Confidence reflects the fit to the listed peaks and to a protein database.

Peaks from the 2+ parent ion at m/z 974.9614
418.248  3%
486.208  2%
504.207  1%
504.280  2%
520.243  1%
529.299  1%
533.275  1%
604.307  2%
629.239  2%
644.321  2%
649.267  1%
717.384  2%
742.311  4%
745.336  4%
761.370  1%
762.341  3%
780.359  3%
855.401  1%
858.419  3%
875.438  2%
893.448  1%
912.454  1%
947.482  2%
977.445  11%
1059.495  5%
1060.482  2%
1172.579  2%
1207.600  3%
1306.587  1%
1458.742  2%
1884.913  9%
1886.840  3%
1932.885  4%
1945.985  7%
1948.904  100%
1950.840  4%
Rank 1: EDLKEEEEGKEEDEIK (confidence 0.60)
Precursor neutral mass: 1947.908 Da
Interpreted peaks:
mz,ion
745.336,y6-17
762.341,y6
947.482,y8
1059.495,y9-17

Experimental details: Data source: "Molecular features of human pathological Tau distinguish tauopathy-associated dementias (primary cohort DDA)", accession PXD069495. Sampled organism(s): Homo sapiens. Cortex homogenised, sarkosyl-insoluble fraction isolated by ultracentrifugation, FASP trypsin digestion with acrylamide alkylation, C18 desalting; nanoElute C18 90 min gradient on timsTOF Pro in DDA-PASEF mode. The sample: material: cerebral cortex; clinical group: chronic traumatic encephalopathy; extract: sarkosyl-insoluble fraction. The proteins were cleaved with trypsin. Spectra were acquired on timsTOF Pro.